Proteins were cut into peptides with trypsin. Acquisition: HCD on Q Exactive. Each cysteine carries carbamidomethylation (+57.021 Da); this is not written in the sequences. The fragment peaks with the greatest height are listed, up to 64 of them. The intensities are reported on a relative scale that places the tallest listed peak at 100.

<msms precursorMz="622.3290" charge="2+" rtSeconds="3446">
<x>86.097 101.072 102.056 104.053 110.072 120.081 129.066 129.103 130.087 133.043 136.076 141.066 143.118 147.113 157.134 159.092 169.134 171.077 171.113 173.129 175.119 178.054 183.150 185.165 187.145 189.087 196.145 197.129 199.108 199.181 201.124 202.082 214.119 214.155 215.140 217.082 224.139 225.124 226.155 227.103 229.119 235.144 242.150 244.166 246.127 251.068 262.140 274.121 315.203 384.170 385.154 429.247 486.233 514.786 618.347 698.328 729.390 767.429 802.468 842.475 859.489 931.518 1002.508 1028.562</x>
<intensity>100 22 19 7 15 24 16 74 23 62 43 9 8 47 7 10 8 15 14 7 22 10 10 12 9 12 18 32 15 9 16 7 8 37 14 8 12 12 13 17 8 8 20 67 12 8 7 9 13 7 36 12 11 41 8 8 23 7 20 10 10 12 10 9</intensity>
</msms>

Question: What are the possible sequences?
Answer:
1. QLCLSNVNAPK [firm]

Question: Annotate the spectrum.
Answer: 147.113 y1, 244.166 y2, 315.203 y3, 429.247 y4, 729.390 y7, 842.475 y8, 1002.508 y9, 242.150 b2, 129.103 y1-H2O, 130.087 y1-NH3, 226.155 y2-H2O, 224.139 b2-H2O, 225.124 b2-NH3, 384.170 b3-H2O, 385.154 b3-NH3, 698.328 b6-H2O, 101.072 a1, 214.155 a2, 86.097 imm. L/I, 133.043 imm. C(cam)

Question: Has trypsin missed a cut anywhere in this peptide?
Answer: No missed sites.

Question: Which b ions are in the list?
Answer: b2.

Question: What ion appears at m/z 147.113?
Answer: The signal at m/z 147.113 is annotated y1: the last residue (K), charge 1+.

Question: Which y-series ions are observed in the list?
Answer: y1, y2, y3, y4, y7, y8 and y9.